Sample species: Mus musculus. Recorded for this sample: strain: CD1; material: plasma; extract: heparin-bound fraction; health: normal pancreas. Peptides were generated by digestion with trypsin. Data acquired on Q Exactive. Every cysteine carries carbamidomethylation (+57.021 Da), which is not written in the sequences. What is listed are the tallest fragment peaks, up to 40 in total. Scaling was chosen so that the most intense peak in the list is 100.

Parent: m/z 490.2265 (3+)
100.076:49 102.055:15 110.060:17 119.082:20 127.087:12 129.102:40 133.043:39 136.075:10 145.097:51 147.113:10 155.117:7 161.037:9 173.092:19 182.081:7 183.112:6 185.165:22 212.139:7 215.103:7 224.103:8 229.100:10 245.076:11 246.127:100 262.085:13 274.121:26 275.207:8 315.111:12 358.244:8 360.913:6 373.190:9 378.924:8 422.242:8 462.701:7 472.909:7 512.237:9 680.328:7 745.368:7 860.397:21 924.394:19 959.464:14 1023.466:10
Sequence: ATCLVDEEEM[+15.9949]KK
ID confidence: firm
Runners-up: nothing close
Mass error: -0.6 ppm | Backbone bonds with an ion: 7 of 11 | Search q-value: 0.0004 | Stretches of unproven order: A1-T2, C3-L4, D6-E7
Marked peaks: 102.06 = E immonium; 129.10 = y(1)-H2O; 133.04 = C(cam) immonium; 145.10 = a(2); 147.11 = y(1); 173.09 = b(2); 275.21 = y(2); 315.11 = b(3)-H2O; 358.24 = y(3)-CH4SO; 373.19 = internal CLV; 422.24 = y(3); 462.70 = y(7)++; 512.24 = y(8)++; 680.33 = y(5); 745.37 = y(6)-CH4SO; 860.40 = y(7)-CH4SO; 924.39 = y(7); 959.46 = y(8)-CH4SO; 1023.47 = y(8)